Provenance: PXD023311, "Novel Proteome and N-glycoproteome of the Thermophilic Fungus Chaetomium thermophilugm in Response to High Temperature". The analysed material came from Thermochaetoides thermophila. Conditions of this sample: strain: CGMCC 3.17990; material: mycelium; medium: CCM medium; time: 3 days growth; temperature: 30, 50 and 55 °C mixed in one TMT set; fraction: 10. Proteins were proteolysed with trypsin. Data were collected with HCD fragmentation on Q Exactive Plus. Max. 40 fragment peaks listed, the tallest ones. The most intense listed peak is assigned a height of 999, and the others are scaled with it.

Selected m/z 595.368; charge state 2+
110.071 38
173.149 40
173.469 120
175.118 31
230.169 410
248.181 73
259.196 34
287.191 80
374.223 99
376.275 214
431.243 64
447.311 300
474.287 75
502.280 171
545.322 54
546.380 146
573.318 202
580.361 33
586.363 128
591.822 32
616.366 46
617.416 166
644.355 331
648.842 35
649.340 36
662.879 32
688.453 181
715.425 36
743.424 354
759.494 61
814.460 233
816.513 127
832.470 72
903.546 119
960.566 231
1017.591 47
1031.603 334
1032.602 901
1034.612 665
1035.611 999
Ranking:
* [TMT6plex]-GSGAAAVAK[TMT6plex], 0.99
PTMs: a TMT 6/10/11-plex tag on the N-terminus and a TMT 6/10/11-plex tag on K9 | Calculated monoisotopic mass: 1188.7232 Da | Bond coverage: 8 of 8 | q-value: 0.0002 | Source protein: ER membrane protein SH3 (CTHT_0067020, G0SGN8) | Species: Chaetomium thermophilum | Observed mass: 1188.721 Da
Fragment matches: intact tag 230.17; b7 743.42; b6 644.36; y2 447.31; b8 814.46; y1 376.28; b5 573.32; y5 688.45; b4 502.28; y4 617.42; y3 546.38; precursor-H2O++ 586.36; y7 816.51; y8 903.55; b2 374.22; b1 287.19; a4 474.29; b3 431.24; y6 759.49; a5 545.32; a7 715.43; a1 259.20